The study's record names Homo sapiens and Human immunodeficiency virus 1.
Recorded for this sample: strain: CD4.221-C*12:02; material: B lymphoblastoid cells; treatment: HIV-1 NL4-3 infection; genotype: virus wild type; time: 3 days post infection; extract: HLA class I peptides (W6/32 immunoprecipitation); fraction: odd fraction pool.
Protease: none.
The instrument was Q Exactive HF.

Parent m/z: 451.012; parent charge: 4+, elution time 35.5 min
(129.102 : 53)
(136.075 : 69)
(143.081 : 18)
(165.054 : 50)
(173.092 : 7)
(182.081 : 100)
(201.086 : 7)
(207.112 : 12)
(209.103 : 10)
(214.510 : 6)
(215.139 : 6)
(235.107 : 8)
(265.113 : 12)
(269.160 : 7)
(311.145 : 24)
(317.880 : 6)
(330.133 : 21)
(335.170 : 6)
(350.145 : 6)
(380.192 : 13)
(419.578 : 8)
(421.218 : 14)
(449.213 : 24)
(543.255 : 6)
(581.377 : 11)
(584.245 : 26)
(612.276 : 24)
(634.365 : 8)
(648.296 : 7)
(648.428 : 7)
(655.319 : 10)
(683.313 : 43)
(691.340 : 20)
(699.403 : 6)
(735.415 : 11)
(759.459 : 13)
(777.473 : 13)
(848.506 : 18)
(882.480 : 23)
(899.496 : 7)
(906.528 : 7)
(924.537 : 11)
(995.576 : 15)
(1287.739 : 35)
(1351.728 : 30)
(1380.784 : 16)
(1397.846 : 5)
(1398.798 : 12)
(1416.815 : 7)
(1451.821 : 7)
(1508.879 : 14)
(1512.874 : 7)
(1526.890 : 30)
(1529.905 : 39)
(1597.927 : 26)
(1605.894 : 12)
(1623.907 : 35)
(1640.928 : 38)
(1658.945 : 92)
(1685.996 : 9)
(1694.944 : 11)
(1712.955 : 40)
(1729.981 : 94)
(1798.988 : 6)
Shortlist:
- AAELLRHKFFQKAKN (confidence 0.90)
Modifications: none
Elemental formula: C83H133N25O20
Theoretical neutral mass: 1800.0159 Da
Intensity explained: 28%
Backbone bonds with an ion: 6 of 14
Protein match: Serine/threonine-protein kinase OSR1 (OXSR1, O95747)
Precursor neutral mass: 1800.019 Da
Matched peaks: b2 143.081 | y6 735.415 | y7 882.480 | y11 1416.815 | b12-H2O 1451.821 | y12-NH3 1512.874 | y12 1529.905 | y13-H2O 1640.928 | y13 1658.945 | y14-NH3 1712.955 | y14 1729.981